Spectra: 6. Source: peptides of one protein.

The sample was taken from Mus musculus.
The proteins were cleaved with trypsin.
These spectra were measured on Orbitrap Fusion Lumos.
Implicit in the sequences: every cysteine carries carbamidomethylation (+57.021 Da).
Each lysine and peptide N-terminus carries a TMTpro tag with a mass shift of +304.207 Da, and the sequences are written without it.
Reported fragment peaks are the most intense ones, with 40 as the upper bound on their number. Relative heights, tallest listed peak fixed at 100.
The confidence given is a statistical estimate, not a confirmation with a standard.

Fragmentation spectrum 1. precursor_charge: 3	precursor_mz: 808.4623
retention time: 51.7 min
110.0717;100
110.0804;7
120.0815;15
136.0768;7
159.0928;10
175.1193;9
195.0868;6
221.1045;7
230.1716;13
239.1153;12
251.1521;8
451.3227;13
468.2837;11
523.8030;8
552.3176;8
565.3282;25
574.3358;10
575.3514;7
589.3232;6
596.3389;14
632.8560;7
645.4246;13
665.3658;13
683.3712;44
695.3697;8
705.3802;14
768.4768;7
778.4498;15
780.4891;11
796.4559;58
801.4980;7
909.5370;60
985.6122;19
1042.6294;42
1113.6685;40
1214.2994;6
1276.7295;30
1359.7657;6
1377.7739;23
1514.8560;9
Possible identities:
#1 YGASLLHTYAGPSLLVLSTR | secure, 99%
Ions assigned: 175.1193: y_1, 575.3514: y_5, 985.6122: y_9, 1042.6294: y_10, 1113.6685: y_11, 1276.7295: y_12, 1377.7739: y_13, 1514.8560: y_14, 468.2837: b_1, 596.3389: b_3, 683.3712: b_4, 796.4559: b_5, 909.5370: b_6, 523.8030: b_7++, 574.3358: b_8++, 1359.7657: y_13-H2O, 665.3658: b_4-H2O, 778.4498: b_5-H2O, 565.3282: b_8-H2O++, 221.1045: int. HT-H2O, 239.1153: int. HT, 251.1521: int. LH, 110.0717: H immonium, 136.0768: Y immonium

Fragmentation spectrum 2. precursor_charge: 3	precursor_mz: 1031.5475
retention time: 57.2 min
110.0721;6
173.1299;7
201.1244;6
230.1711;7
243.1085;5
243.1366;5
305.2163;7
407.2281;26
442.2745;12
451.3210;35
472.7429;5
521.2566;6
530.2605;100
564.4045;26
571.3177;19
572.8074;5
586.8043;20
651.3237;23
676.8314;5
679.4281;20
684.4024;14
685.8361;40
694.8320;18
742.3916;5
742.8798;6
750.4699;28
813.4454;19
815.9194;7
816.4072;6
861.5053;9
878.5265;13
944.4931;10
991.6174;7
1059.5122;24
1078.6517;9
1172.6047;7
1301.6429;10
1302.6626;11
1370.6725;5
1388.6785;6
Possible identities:
#1 HELEMDLESLEAANQSLQADLK | secure, 99%
Ions assigned: 451.3210: y_1, 564.4045: y_2, 679.4281: y_3, 750.4699: y_4, 878.5265: y_5, 991.6174: y_6, 1078.6517: y_7, 442.2745: b_1, 571.3177: b_2, 684.4024: b_3, 813.4454: b_4, 407.2281: b_4++, 944.4931: b_5, 472.7429: b_5++, 1059.5122: b_6, 530.2605: b_6++, 1172.6047: b_7, 586.8043: b_7++, 1301.6429: b_8, 651.3237: b_8++, 1388.6785: b_9, 694.8320: b_9++, 861.5053: y_5-NH3, 521.2566: b_6-H2O++, 1370.6725: b_9-H2O, 685.8361: b_9-H2O++, 173.1299: int. SL-CO, 201.1244: int. SL, 243.1085: int. NQ, 243.1366: int. EL, 110.0721: H immonium, 305.2163: cleaved tag

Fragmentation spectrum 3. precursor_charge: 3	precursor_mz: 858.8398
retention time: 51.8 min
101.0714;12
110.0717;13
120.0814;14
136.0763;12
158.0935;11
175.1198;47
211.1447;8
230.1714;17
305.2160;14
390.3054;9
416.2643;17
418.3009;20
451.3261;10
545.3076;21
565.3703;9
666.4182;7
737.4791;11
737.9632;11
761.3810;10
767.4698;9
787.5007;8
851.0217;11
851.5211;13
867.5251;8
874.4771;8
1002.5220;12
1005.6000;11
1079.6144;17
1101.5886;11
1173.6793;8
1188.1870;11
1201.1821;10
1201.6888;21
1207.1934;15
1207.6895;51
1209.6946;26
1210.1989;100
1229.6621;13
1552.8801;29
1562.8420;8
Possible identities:
#1 LFTTVRPLIQVQLSEEQIR | secure, 99%
Ions assigned: 175.1198: y_1, 416.2643: y_3, 545.3076: y_4, 761.3810: y_6, 874.4771: y_7, 1002.5220: y_8, 1101.5886: y_9, 1229.6621: y_10, 1552.8801: y_13, 418.3009: b_1, 565.3703: b_2, 666.4182: b_3, 767.4698: b_4, 851.0217: b_12++, 158.0935: y_1-NH3, 1005.6000: b_6-NH3, 390.3054: a_1, 101.0714: Q immonium, 120.0814: F immonium, 305.2160: cleaved tag, 851.5211: b_12++ 13C

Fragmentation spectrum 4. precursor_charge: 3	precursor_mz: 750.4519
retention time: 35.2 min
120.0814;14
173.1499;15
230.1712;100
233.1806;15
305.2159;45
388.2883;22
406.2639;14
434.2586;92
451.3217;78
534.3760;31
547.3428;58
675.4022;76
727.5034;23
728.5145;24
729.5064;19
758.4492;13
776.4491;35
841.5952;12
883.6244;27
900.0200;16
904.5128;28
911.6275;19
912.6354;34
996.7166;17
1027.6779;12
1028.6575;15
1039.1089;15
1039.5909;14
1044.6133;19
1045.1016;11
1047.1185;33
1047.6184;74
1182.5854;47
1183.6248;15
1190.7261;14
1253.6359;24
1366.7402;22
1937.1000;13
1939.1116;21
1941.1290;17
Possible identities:
#1 ELQTQYDALKK | secure, 99%
Ions assigned: 451.3217: y_1, 883.6244: y_2, 996.7166: y_3, 534.3760: y_4++, 434.2586: b_1, 547.3428: b_2, 675.4022: b_3, 776.4491: b_4, 904.5128: b_5, 1253.6359: b_8, 900.0200: b_10++, 406.2639: a_1, 305.2159: cleaved tag

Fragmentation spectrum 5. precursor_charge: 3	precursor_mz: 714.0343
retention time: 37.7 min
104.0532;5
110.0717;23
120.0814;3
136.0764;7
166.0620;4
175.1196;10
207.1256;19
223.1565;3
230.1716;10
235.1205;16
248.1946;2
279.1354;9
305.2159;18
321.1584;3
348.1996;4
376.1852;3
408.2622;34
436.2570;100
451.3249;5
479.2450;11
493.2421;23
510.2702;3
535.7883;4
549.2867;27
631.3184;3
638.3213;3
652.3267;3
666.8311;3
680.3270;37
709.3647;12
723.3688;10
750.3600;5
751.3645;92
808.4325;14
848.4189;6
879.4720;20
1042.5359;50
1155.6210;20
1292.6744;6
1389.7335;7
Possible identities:
#1 EDMAPHIYAVAQTAYR | secure, 99%
Ions assigned: 175.1196: y_1, 510.2702: y_4, 709.3647: y_6, 808.4325: y_7, 879.4720: y_8, 1042.5359: y_9, 1155.6210: y_10, 1292.6744: y_11, 1389.7335: y_12, 549.2867: b_2, 680.3270: b_3, 751.3645: b_4, 848.4189: b_5, 493.2421: b_6++, 631.3184: b_8++, 666.8311: b_9++, 321.1584: y_2-NH3, 652.3267: a_3, 723.3688: a_4, 207.1256: int. PH-CO, 235.1205: int. PH, 104.0532: M immonium, 110.0717: H immonium, 136.0764: Y immonium, 305.2159: cleaved tag

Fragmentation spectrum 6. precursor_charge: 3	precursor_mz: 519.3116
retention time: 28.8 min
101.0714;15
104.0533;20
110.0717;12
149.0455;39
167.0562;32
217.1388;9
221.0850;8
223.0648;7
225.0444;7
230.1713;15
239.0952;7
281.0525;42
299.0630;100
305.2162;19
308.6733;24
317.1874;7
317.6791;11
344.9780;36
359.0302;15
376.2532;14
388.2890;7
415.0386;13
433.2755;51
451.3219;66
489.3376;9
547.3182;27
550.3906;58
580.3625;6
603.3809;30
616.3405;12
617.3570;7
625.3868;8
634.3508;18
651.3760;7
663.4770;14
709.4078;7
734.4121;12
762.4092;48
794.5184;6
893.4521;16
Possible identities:
#1 QNSQMIVK | secure, 99%
Ions assigned: 451.3219: y_1, 550.3906: y_2, 663.4770: y_3, 794.5184: y_4, 433.2755: b_1, 547.3182: b_2, 634.3508: b_3, 762.4092: b_4, 893.4521: b_5, 616.3405: b_3-H2O, 734.4121: a_4, 101.0714: Q immonium, 104.0533: M immonium, 305.2162: cleaved tag

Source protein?
Unconventional myosin-XVIIIa (Myo18a, Q9JMH9).